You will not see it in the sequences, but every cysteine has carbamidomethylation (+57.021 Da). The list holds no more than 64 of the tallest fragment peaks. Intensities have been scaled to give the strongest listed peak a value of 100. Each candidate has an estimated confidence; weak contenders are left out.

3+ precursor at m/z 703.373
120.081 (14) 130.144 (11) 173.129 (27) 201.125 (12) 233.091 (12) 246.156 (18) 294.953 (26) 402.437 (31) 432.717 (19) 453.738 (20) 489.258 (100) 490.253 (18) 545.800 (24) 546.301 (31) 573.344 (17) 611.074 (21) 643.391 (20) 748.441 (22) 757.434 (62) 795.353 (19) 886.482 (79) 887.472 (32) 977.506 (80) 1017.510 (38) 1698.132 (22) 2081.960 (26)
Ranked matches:
- HLCDIGLAPNMEKVQRAR, probability 55%
Measured neutral mass: 2107.097 Da
Peak assignments: 246.156 [y2], 977.506 [b9]

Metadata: The specimen is from Homo sapiens. Fragmentation method: HCD.